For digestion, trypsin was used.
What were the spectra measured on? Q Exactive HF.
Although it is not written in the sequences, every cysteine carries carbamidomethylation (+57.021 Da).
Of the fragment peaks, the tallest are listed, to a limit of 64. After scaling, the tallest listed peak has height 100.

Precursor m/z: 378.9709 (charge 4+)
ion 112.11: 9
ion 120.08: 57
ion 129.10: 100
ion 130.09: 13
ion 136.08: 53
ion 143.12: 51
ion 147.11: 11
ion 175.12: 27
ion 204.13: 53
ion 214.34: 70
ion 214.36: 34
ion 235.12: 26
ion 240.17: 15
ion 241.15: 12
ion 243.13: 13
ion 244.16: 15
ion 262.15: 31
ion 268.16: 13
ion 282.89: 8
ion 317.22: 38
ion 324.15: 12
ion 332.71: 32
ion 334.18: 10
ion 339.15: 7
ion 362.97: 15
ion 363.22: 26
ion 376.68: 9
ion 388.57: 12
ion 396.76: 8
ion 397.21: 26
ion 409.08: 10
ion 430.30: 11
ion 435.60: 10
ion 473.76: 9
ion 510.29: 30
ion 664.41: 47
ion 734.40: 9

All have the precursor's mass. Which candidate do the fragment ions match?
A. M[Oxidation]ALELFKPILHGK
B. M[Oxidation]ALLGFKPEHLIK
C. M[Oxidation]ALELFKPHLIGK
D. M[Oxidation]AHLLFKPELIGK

Answer: C, M[Oxidation]ALELFKPHLIGK. Matched b and y ions stand at 6 for A, 1 for B, 8 for C and 5 for D.

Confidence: firm, 99%
Peak assignments: 147.11 [y1] | 204.13 [y2] | 317.22 [y3] | 430.30 [y4] | 664.41 [y6] | 332.71 [y6(2+)] | 396.76 [y7(2+)] | 473.76 [b8(2+)] | 129.10 [y1-H2O] | 130.09 [y1-NH3] | 268.16 [b3-CH4SO] | 397.21 [b4-CH4SO] | 510.29 [b5-CH4SO] | 362.97 [prec-CH4SO(4+)] | 120.08 [immonium F] | 363.22 [prec-CH4SO(4+) isotope]